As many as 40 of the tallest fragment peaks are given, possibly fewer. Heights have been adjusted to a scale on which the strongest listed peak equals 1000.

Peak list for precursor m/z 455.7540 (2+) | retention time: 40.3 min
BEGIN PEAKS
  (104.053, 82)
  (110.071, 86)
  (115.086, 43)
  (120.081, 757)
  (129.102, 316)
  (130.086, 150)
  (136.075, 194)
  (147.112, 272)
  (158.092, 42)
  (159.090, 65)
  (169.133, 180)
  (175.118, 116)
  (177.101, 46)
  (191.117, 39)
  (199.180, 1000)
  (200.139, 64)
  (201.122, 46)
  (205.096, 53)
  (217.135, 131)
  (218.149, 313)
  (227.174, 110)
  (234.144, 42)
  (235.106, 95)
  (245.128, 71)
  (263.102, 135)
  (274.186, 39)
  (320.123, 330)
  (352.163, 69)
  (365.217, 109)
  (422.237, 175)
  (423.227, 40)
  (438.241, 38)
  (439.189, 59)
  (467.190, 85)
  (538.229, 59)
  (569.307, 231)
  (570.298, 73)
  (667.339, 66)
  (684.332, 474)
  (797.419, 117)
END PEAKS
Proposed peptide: LIDFGFAK (firm, 99%)
PTMs: none
Molecular formula: C45H67N9O11
Intensity explained: 77%
Bond coverage: 7 of 7
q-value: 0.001
Fragment assignments:
147.112 → y1
218.149 → y2
365.217 → y3
422.237 → y4
569.307 → y5
684.332 → y6
797.419 → y7
227.174 → b2
129.102 → y1-H2O
130.086 → y1-NH3
200.139 → y2-H2O
201.122 → y2-NH3
199.180 → a2
177.101 → FG-CO internal
205.096 → FG internal
235.106 → DF-CO internal
263.102 → DF internal
320.123 → DFG internal
352.163 → FGF internal
467.190 → DFGF internal
120.081 → imm F

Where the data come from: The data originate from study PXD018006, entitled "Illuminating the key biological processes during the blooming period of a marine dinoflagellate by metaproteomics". Material from Prorocentrum donghaiense was analysed. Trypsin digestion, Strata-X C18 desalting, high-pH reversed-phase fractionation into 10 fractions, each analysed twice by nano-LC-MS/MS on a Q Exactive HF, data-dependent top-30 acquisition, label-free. Conditions of this sample: material: cells (field phytoplankton); setting: coastal sea, dinoflagellate bloom area; extract: tryptic peptides, high-pH reversed-phase fraction. Digestion protease: trypsin. Instrument: Q Exactive HF (fragmentation by HCD).